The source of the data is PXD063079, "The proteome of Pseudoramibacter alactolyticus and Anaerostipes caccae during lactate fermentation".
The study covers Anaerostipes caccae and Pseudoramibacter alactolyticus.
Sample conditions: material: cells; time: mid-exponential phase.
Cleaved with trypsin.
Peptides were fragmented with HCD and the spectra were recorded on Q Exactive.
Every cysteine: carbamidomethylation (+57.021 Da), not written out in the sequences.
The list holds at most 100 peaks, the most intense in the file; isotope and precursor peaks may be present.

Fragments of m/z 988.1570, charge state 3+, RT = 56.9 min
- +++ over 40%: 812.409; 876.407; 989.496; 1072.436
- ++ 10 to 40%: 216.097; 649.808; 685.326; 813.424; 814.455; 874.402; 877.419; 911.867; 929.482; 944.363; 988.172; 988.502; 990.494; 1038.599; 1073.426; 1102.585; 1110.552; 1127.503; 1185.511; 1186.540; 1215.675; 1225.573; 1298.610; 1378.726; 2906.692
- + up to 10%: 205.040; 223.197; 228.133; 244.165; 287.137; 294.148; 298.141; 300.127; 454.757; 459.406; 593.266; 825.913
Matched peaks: [(294.148, "y_2"), (876.407, "y_7"), (1102.585, "y_9"), (1215.675, "y_10"), (1378.726, "y_11"), (944.363, "b_8"), (1072.436, "b_9"), (1185.511, "b_10"), (593.266, "b_10^2"), (1298.610, "b_11"), (649.808, "b_11^2"), (685.326, "b_12^2"), (874.402, "b_15^2"), (298.141, "b_5-H2O^2"), (216.097, "int. SQ"), (228.133, "int. NI"), (287.137, "int. ASQ")]
Interpretation: FHNDVDTDQIIASQYLLLPNIEEM(ox)K
ID confidence: 0.90
Modified residues: oxidation on M24 | Molecular formula: C131H204N32O44S | Theoretical neutral mass: 2961.4430 Da | Backbone bonds with an ion: 10 of 24 | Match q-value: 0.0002 | Organism: Anaerostipes caccae